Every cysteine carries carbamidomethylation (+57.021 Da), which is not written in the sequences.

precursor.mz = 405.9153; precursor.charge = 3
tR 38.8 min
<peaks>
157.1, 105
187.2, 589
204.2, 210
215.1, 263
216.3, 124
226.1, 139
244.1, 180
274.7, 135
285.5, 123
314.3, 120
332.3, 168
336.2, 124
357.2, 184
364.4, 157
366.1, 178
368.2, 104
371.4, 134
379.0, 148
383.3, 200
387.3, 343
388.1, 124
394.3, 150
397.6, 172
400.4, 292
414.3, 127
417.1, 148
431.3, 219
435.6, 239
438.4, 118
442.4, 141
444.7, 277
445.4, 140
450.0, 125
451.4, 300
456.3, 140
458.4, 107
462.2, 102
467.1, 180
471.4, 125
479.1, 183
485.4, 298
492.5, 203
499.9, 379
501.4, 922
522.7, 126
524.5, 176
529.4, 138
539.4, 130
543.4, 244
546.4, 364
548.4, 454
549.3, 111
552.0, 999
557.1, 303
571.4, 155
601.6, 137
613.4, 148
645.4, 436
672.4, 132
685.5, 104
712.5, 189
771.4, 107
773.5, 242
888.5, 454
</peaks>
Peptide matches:
1) LTLDKVDVKGK - 99%
Precursor mass error: +0.5 ppm | Matched intensity: 42% | Backbone bonds with an ion: 9 of 10 | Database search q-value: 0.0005
Fragment annotation: a2 = 187.2 | y2 = 204.2 | b2 = 215.1 | y3-H2O or y6-H2O^2+ = 314.3 | y3 = 332.3 | y7^2+ = 387.3 | y4-NH3 = 414.3 | y4 = 431.3 | y8^2+ = 444.7 | y9^2+ = 501.4 | y5 = 546.4 | y10^2+ = 552.0 | b5 = 571.4 | y6 = 645.4 | y7 = 773.5 | y8 = 888.5

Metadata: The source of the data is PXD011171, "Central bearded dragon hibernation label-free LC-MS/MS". Species sampled: Pogona vitticeps. Proteins were subjected to digestion with trypsin. Spectra from Orbitrap Fusion Lumos. Fragment m/z values are accurate only to about 0.5.